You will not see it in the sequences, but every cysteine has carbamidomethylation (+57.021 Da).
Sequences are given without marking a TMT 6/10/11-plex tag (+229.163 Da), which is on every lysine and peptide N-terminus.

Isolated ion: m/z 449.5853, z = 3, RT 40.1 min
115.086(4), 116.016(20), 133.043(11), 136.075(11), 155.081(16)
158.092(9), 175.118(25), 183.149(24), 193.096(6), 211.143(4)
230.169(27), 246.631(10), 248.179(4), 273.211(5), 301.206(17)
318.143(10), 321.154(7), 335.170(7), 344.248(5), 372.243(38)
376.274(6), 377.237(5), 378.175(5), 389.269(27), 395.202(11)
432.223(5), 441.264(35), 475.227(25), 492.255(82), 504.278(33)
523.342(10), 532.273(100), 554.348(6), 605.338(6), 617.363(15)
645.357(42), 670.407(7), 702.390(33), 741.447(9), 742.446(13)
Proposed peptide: AACLPLPGYR
Certainty: 0.99
Intensity explained: 78% | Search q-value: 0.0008 | Taxon: Mus musculus | Precursor neutral mass: 1345.734 Da | Order taken from the database: G8-Y9
Assigned peaks:
175.118: y1
395.202: y3
492.255: y4
246.631: y4^2
605.338: y5
702.390: y6
301.206: b1
372.243: b2
532.273: b3
645.357: b4
158.092: y1-NH3
321.154: y2-NH3
378.175: y3-NH3
475.227: y4-NH3
273.211: a1
344.248: a2
504.278: a3
617.363: a4
155.081: PG internal
183.149: LP-CO internal
211.143: LP internal
318.143: PGY internal
133.043: immonium C(cam)
136.075: immonium Y
230.169: tag ion

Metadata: Sample: Mus musculus. Proteins were cut into peptides with trypsin. Instrument: Q Exactive Plus, HCD.